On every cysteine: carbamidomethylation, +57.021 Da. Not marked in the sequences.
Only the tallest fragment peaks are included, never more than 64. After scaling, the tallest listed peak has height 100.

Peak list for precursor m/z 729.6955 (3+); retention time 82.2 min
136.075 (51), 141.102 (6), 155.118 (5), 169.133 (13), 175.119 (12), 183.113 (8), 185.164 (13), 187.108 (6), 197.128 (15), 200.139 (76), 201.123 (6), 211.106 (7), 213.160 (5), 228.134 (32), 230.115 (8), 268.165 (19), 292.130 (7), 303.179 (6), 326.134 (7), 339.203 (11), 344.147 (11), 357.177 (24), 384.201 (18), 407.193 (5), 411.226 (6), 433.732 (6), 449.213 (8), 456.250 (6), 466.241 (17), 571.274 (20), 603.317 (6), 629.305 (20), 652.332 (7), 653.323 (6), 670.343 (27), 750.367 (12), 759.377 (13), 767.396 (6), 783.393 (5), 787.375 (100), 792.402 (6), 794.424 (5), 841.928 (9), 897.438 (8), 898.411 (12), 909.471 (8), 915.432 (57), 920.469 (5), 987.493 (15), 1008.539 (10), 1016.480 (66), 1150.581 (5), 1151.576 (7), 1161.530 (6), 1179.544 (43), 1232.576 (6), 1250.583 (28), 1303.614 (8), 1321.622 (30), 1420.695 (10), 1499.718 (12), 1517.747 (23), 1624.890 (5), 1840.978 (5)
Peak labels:
| m/z | ion |
|---|---|
| 136.08 | immonium Y |
| 169.13 | VP-CO internal |
| 175.12 | y1 |
| 197.13 | VP internal |
| 200.14 | a2 |
| 211.11 | b2-NH3 |
| 228.13 | b2 |
| 230.12 | TQ internal |
| 268.17 | PVA internal |
| 292.13 | YQ internal |
| 303.18 | y2 |
| 326.13 | EVD-H2O internal |
| 339.20 | PVAA internal |
| 344.15 | EVD internal |
| 357.18 | b3 |
| 407.19 | AAYT internal |
| 411.23 | VDVP internal |
| 449.21 | y3-NH3 |
| 456.25 | b4 |
| 466.24 | y3 |
| 571.27 | b5 |
| 603.32 | PVAAYT internal |
| 629.31 | y4 |
| 652.33 | b6-H2O |
| 653.32 | b6-NH3 |
| 670.34 | b6 |
| 750.37 | b7-NH3 |
| 759.38 | y13^2 |
| 767.40 | b7 |
| 787.38 | y6 |
| 898.41 | y7-NH3 |
| 915.43 | y7 |
| 920.47 | b9-NH3 |
| 1008.54 | b10 |
| 1016.48 | y8 |
| 1161.53 | y9-H2O |
| 1179.54 | y9 |
| 1232.58 | y10-H2O |
| 1250.58 | y10 |
| 1303.61 | y11-H2O |
| 1321.62 | y11 |
| 1420.70 | y12 |
| 1499.72 | y13-H2O |
| 1517.75 | y13 |
Peptide call: NIEVDVPVAAYTQGTYYQR
Match confidence: 99%
Alternative assignments: nothing close
Mods: none
Formula: C98H147N25O32
Calculated monoisotopic mass: 2186.0644 Da
Precursor error: +0.1 ppm
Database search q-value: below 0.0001
Source protein: Inner membrane complex protein 20 (TGME49_271930, S8EYN9)
Protein positions: 170-188
Measured neutral mass: 2186.065 Da

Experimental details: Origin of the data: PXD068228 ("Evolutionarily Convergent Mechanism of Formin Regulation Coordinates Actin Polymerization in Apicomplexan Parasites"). Species sampled: Toxoplasma gondii ME49. Digestion enzyme: trypsin. Analysis was carried out on Orbitrap Eclipse.